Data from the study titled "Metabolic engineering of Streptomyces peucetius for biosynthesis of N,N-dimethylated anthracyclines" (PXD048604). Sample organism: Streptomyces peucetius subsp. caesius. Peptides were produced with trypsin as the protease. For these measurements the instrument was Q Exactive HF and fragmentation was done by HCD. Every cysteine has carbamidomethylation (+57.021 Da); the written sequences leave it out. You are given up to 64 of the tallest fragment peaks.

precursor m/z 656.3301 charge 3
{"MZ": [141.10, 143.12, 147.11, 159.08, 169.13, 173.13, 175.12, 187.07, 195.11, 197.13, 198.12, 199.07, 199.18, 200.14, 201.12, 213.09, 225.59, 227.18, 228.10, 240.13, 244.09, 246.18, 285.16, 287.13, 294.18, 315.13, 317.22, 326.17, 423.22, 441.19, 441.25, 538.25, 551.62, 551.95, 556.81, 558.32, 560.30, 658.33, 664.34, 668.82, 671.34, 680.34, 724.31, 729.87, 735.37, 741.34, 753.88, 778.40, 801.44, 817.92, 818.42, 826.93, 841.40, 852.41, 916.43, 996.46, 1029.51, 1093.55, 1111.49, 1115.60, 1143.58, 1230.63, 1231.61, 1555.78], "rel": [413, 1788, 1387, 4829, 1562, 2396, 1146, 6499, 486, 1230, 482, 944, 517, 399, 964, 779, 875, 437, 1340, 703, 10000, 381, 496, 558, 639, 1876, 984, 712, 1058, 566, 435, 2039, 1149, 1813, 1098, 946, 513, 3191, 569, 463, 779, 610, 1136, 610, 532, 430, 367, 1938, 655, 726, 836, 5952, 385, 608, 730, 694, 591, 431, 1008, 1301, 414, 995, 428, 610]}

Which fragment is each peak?
y1 = 147.11, a2 = 159.08, internal PV-28 = 169.13, b2 = 187.07, internal PP = 195.11, internal PV = 197.13, b3 = 244.09, y2 = 246.18, a4 = 287.13, internal PPV = 294.18, b4 = 315.13, y3 = 317.22, internal PVE = 326.17, internal PPVE = 423.22, internal PPVEN[+0.9840] = 538.25, y5 = 560.30, y6-17 = 671.34, y12(2+) = 680.34, y13(2+) = 729.87, y14(2+) = 778.40, y7 = 801.44, y15-18(2+) = 817.92, y15-17(2+) = 818.42, y15(2+) = 826.93, b17-18(2+) = 852.41, y10 = 1115.60, y11 = 1230.63, y14 = 1555.78

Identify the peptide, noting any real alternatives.
1) DAGAPPVEN[+0.9840]GEKLQQDAVK | 98%